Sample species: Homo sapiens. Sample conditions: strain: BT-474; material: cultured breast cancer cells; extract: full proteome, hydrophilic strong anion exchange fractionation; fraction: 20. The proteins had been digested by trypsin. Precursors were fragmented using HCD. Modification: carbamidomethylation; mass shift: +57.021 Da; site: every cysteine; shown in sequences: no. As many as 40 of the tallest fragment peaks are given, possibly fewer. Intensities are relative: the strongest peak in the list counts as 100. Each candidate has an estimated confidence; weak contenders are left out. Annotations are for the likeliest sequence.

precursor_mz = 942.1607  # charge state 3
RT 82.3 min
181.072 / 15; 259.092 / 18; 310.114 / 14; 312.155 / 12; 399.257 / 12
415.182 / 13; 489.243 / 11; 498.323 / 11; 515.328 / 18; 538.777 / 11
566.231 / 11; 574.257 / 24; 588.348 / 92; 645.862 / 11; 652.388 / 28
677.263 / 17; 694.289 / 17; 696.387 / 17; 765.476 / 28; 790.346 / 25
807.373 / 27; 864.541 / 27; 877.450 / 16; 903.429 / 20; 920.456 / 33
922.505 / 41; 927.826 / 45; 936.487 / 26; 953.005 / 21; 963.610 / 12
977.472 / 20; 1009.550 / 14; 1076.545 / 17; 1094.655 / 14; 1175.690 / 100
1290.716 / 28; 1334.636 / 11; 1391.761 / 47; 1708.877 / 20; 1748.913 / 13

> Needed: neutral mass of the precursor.
2823.460 Da; that is (m/z − 1.00728) times 3.

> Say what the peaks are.
515.33 is y4 | 652.39 is y5 +H | 765.48 is y6 +L | 864.54 is y7 +V | 963.61 is y8 +V | 1175.69 is y10 +PD | 588.35 is y10++ | 1290.72 is y11 +D | 645.86 is y11++ | 1391.76 is y12 +T | 696.39 is y12++ | 1748.91 is y15 +EEV | 953.01 is y17++ +GV | 1009.55 is y18++ +L | 181.07 is b1 +[+43.0058]-H | 310.11 is b2 +E | 566.23 is b4 +QQ | 694.29 is b5 +Q | 807.37 is b6 +L | 920.46 is b7 +L | 977.47 is b8 +G | 489.24 is b8++ | 1076.55 is b9 +V | 538.78 is b9++ | 1334.64 is b11 +EE | 677.26 is b5-NH3 | 790.35 is b6-NH3 | 903.43 is b7-NH3 | 936.49 is p-NH3+++ | 259.09 is internal-EE | 312.16 is internal-PDV | 415.18 is internal-GVEE

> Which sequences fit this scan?
[+43.0058]-HEQQQLLGVEEVTDPDVVLHNLLR 0.99

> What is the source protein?
Deubiquitinating protein VCPIP1 (VCPIP1, Q96JH7), residues 77 to 100.

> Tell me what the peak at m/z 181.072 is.
You are looking at b1 at m/z 181.072, which corresponds to the first residue (H), charge 1+.

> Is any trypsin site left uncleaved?
There are none.

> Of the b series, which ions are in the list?
b1, b2, b4, b5, b6, b7, b8, b9 and b11.